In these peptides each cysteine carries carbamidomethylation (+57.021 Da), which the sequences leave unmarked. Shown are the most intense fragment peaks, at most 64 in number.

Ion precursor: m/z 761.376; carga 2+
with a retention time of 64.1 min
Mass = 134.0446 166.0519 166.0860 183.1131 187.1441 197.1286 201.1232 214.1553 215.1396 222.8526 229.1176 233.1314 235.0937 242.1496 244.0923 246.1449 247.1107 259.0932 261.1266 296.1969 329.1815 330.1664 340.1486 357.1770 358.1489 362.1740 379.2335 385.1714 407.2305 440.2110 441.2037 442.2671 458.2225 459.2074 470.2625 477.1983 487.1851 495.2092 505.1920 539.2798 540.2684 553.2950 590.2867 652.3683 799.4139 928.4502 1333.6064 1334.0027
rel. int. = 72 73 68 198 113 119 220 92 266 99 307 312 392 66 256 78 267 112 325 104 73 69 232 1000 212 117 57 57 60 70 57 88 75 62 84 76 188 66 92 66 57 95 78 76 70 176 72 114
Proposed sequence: LDQITVEEVM(+15.99)LTD
Match confidence: 99%
Chemical formula: C64H108N14O26S
Intensity explained: 76%
Cleavages seen: 8 of 12
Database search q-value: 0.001
Organism: Bacillus subtilis
Observed mass: 1520.737 Da
Termini: one end was not made by the enzyme
Order not shown by the fragments: L1-D2, T5-E7, M10-L11
Ion assignments:
134.04 → y1
187.14 → int IT-CO
197.13 → int IT-H2O
201.12 → a2
214.16 → int QI-CO
215.14 → int IT
229.12 → b2
233.13 → int M(+15.99)L-CO
235.09 → y2
242.15 → int QI
244.09 → int DQ
247.11 → int VM(+15.99)
259.09 → int EE
261.13 → int M(+15.99)L
329.18 → a3
330.17 → y3-H2O
340.15 → b3-NH3
357.18 → b3
362.17 → int M(+15.99)LT
442.27 → a4
458.22 → int DQIT
459.21 → int TVEE
470.26 → b4
477.20 → y4-H2O
495.21 → y4
505.19 → int EEVM(+15.99)
553.30 → b5-H2O
652.37 → b6-H2O
799.41 → b7
928.45 → b8

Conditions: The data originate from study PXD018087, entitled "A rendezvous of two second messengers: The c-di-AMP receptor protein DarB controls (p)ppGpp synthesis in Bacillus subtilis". The biological material was derived from Bacillus subtilis subsp. subtilis str. 168. Experimental condition: strain: 168; material: affinity pull-down eluate; extract: SDS-PAGE gel band, in-gel trypsin digest. Digestion was done with trypsin. Fragmentation method: HCD.